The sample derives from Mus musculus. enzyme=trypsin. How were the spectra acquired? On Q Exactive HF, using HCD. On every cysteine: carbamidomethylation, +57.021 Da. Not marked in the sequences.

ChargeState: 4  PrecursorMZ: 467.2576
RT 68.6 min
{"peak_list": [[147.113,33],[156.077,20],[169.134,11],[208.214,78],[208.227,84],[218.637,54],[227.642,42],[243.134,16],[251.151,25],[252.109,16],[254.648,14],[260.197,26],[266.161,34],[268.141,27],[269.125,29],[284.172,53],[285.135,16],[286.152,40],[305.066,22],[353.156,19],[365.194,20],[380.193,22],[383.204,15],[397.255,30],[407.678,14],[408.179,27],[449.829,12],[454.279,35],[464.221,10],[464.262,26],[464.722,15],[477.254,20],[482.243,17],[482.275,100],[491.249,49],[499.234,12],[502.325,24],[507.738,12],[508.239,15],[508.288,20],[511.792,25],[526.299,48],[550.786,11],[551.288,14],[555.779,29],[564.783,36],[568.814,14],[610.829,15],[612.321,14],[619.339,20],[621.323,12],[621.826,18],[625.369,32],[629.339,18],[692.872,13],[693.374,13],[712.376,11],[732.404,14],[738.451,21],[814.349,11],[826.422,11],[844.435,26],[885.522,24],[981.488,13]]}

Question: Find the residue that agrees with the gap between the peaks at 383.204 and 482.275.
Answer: A gap of 99.071 fits valine (V), residue mass 99.068.

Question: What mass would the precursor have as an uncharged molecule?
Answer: 1865.001 Da, calculated as (m/z − 1.00728) × 4.

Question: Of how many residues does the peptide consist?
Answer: 15 amino acid residues.

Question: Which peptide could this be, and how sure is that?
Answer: ERPVFTNHFLVELHK
Estimated confidence: 99%

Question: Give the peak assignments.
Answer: 147.113 y1, 284.172 y2, 397.255 y3, 526.299 y4, 625.369 y5, 738.451 y6, 885.522 y7, 511.792 y8 2+, 568.814 y9 2+, 619.339 y10 2+, 692.872 y11 2+, 286.152 b2, 383.204 b3, 482.275 b4, 629.339 b5, 844.435 b7, 981.488 b8, 491.249 b8 2+, 564.783 b9 2+, 621.323 b10 2+, 266.161 y2-H2O, 508.288 y4-H2O, 254.648 y4-H2O 2+, 610.829 y10-NH3 2+, 268.141 b2-H2O, 269.125 b2-NH3, 365.194 b3-H2O, 464.262 b4-H2O, 612.321 b5-NH3, 712.376 b6-H2O, 826.422 b7-H2O, 482.243 b8-H2O 2+, 555.779 b9-H2O 2+, 454.279 a4, 243.134 internal-EL, 251.151 internal-LH, 252.109 internal-NH, 285.135 internal-HF, 353.156 internal-TNH, 380.193 internal-ELH, 621.826 b10 2+ M+1, 693.374 y11 2+ M+1

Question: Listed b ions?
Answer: b2, b3, b4, b5, b7, b8, b9 and b10.

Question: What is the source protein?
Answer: Neuroendocrine convertase 2 (Pcsk2, P21661), residues 25 to 39.

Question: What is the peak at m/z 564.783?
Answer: It is b9 2+ at m/z 564.783: the first 9 residues (ERPVFTNHF), charge 2+.

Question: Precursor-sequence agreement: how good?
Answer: The calculated m/z comes out at 467.2560, for an error of +3.5 ppm.